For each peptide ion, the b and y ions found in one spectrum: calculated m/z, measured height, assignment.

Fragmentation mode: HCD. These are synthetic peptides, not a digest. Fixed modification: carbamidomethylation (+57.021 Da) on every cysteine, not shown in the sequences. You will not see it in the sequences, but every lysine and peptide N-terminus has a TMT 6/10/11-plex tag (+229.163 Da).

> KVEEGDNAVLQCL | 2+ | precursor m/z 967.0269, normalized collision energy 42
132.102  0.03 <y1>
292.133  0.21 <y2>
558.819  0.90 <b6²⁺>
587.428  0.26 <b1>
615.840  1.00 <b7²⁺>
651.359  0.36 <b8²⁺>
686.497  0.07 <b2>
700.893  0.04 <b9²⁺>
815.539  0.07 <b3>
944.582  0.04 <b4>
1001.603  0.02 <b5>
1116.630  0.11 <b6>
1230.673  0.11 <b7>
1301.710  0.05 <b8>
1400.779  0.01 <b9>

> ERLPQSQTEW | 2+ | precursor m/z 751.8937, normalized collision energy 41
205.097  0.74 <y1>
359.213  0.48 <b1>
427.258  0.48 <b5²⁺>
470.774  0.44 <b6²⁺>
515.314  1.00 <b2>
534.804  0.74 <b7²⁺>
585.327  0.22 <b8²⁺>
628.398  0.22 <b3>
649.849  0.19 <b9²⁺>
725.451  0.33 <b4>
853.509  0.30 <b5>
875.389  0.07 <y7>
940.541  0.56 <b6>
1068.600  0.22 <b7>
1144.575  0.19 <y9>
1169.648  0.11 <b8>

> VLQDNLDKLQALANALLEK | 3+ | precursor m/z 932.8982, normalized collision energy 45
329.239  1.00 <b1>
376.276  0.62 <y1>
442.323  0.44 <b2>
505.318  0.36 <y2>
570.381  0.20 <b3>
586.366  0.05 <y9²⁺>
618.402  0.28 <y3>
685.408  0.54 <b4>
692.914  0.25 <b8²⁺>
731.486  0.14 <y4>
749.456  0.13 <b9²⁺>
799.451  0.31 <b5>
802.524  0.10 <y5>
813.485  0.32 <b10²⁺>
849.004  0.16 <b11²⁺>
885.566  0.03 <y12²⁺>
905.546  0.09 <b12²⁺>
912.535  0.09 <b6>
916.567  0.09 <y6>
941.064  0.03 <b13²⁺>
987.604  0.08 <y7>
998.086  0.05 <b14²⁺>
1027.562  0.41 <b7>
1100.688  0.04 <y8>
1171.725  0.03 <y9>
1412.867  0.02 <y11>

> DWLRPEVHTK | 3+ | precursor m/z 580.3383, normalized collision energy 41
307.695  0.20 <y3²⁺>
345.197  0.84 <b1>
376.276  0.88 <y1>
400.734  0.16 <b4²⁺>
470.277  0.10 <y6²⁺>
477.323  1.00 <y2>
513.782  0.30 <b6²⁺>
531.276  0.61 <b2>
563.316  0.08 <b7²⁺>
614.382  0.54 <y3>
631.846  0.12 <b8²⁺>
644.361  0.39 <b3>
682.370  0.12 <b9²⁺>
697.909  0.33 <y9²⁺>
713.451  0.23 <y4>
939.546  0.38 <y6>
1026.557  0.11 <b6>

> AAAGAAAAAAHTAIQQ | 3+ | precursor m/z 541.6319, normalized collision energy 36
147.076  1.00 <y1>
275.135  0.09 <y2>
301.207  0.10 <b1>
372.244  0.05 <b2>
443.282  0.10 <b3>
500.303  0.24 <b4>
532.296  0.40 <b11²⁺>
571.340  0.58 <b5>
582.820  0.65 <b12²⁺>
618.338  0.73 <b13²⁺>
642.377  0.44 <b6>
674.880  0.31 <b14²⁺>
713.414  0.20 <b7>
738.910  0.09 <b15²⁺>
784.451  0.10 <b8>
855.489  0.15 <b9>
926.526  0.35 <b10>